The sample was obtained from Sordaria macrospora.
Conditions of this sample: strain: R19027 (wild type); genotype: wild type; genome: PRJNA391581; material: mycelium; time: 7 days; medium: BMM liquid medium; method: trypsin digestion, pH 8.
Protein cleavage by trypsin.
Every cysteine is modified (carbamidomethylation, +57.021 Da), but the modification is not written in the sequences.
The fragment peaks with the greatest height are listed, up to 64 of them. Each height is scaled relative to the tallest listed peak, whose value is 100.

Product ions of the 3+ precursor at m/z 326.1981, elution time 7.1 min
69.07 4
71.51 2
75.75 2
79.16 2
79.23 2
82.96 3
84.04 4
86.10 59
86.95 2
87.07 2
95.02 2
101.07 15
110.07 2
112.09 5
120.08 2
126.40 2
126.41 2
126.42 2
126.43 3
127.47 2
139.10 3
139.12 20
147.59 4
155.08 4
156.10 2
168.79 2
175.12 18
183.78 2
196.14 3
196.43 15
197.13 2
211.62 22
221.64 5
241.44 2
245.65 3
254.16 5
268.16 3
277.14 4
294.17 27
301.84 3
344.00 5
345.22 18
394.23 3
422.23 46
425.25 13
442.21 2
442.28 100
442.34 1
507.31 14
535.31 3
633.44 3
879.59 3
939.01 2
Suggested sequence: RHQIPGLR
Conf.: 99%
Elemental formula: C42H73N17O10; Theoretical neutral mass: 975.5726 Da; Share of listed intensity explained: 77%; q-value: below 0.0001; From protein: Uncharacterized protein (SMACR_03665, A0A8S8ZZV3); Taxon: Sordaria macrospora; Residues whose order the peaks leave open: R1-H2, G6-L7
What each peak is:
69.07 4 unassigned
71.51 2 unassigned
75.75 2 unassigned
79.16 2 unassigned
79.23 2 unassigned
82.96 3 unassigned
84.04 4 Q-NH3 immonium
86.10 59 L/I immonium
86.95 2 unassigned
87.07 2 unassigned
95.02 2 unassigned
101.07 15 Q immonium
110.07 2 H immonium
112.09 5 R-NH3 immonium
120.08 2 unassigned
126.40 2 unassigned
126.41 2 unassigned
126.42 2 unassigned
126.43 3 unassigned
127.47 2 unassigned
139.10 3 unassigned
139.12 20 unassigned
147.59 4 b2²⁺
155.08 4 int. PG
156.10 2 unassigned
168.79 2 unassigned
175.12 18 y1
183.78 2 unassigned
196.14 3 unassigned
196.43 15 unassigned
197.13 2 unassigned
211.62 22 b3²⁺
221.64 5 y4²⁺
241.44 2 unassigned
245.65 3 unassigned
254.16 5 unassigned
268.16 3 int. IPG
277.14 4 b2-NH3
294.17 27 b2
301.84 3 unassigned
344.00 5 unassigned
345.22 18 y3
394.23 3 a3
422.23 46 b3
425.25 13 y4-NH3
442.21 2 unassigned
442.28 100 y4
442.34 1 unassigned
507.31 14 a4
535.31 3 b4
633.44 3 unassigned
879.59 3 unassigned
939.01 2 unassigned